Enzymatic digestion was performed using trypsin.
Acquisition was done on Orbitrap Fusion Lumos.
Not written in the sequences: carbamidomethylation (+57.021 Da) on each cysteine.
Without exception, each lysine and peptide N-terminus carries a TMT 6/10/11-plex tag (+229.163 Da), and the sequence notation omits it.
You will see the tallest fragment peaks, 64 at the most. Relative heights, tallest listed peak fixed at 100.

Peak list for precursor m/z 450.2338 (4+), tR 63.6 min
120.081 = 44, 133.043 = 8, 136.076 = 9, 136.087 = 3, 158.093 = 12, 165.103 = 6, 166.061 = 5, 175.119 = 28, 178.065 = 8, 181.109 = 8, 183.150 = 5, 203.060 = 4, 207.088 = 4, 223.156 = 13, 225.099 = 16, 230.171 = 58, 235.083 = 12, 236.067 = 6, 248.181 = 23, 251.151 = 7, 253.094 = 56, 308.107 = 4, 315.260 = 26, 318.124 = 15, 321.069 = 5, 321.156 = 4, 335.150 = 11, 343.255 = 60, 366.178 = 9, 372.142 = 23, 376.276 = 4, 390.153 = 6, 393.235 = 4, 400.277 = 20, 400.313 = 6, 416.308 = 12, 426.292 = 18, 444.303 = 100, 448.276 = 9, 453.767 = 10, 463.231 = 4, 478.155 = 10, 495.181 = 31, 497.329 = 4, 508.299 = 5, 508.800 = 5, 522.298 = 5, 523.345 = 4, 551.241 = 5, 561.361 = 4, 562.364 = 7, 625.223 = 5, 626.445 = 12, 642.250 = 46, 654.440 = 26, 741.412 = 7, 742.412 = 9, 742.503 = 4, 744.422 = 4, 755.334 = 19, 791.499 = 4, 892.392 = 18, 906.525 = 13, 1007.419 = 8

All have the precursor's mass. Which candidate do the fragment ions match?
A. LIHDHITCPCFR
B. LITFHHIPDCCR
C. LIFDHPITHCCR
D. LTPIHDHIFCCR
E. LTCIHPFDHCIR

It's D: LTPIHDHIFCCR. b and y ions matched in the spectrum: 2 for A, 4 for B, 4 for C, 14 for D and 3 for E.

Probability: 99%
Explained peaks:
175.119  y(1)
335.150  y(2)
495.181  y(3)
642.250  y(4)
755.334  y(5)
892.392  y(6)
1007.419  y(7)
343.255  b(1)
444.303  b(2)
654.440  b(4)
791.499  b(5)
906.525  b(6)
453.767  b(6)²⁺
522.298  b(7)²⁺
158.093  y(1)-NH3
318.124  y(2)-NH3
478.155  y(3)-NH3
625.223  y(4)-NH3
426.292  b(2)-H2O
523.345  b(3)-H2O
315.260  a(1)
416.308  a(2)
626.445  a(4)
223.156  IH-CO internal
225.099  HD-CO internal
251.151  IH internal
253.094  HD internal
308.107  FC internal
321.069  CC internal
366.178  IHD internal
390.153  HDH internal
463.231  PIHD internal
120.081  imm F
133.043  imm C(cam)
230.171  cleaved tag